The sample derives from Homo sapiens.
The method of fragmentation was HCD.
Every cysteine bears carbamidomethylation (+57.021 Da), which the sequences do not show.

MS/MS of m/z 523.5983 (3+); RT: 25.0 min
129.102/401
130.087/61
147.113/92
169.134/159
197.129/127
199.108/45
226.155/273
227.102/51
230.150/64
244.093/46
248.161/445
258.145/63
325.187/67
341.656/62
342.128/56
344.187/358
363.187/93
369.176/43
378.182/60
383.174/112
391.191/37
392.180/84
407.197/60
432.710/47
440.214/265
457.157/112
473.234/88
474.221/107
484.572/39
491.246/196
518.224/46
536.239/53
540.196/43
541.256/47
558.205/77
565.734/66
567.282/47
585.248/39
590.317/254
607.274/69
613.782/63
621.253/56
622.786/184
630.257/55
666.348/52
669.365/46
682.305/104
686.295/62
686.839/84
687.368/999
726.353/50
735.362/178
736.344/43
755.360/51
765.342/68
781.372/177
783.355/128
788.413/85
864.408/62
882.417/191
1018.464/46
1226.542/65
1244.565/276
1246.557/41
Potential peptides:
1. VPKPEDDTPVQDTK, probability 0.99
Modifications: none
Calculated monoisotopic mass: 1567.7730 Da
Matched intensity: 80%
Organism: Homo sapiens
Neutral mass: 1567.773 Da
Fragment assignments:
687.368 y6
248.161 y2
129.102 y1-H2O
344.187 y6^2+
1244.565 y11
226.155 internal PK
440.214 internal PVQD
590.317 y5
491.246 y4
882.417 b8
622.786 y11^2+
735.362 y13^2+
781.372 b7
169.134 a2
197.129 b2
457.157 internal PEDD
474.221 y4-NH3
682.305 internal PKPEDD
363.187 y3
147.113 y1
473.234 y4-H2O
788.413 y7
686.839 y12^2+
558.205 internal PEDDT
325.187 internal PVQ
230.150 y2-H2O
613.782 y11-H2O^2+
864.408 b8-H2O
130.087 y1-NH3
342.128 internal PED
666.348 b6
227.102 internal PE
726.353 y13-H2O^2+
432.710 b8-H2O^2+
1018.464 y9
244.093 internal QD
199.108 internal TP
391.191 b7^2+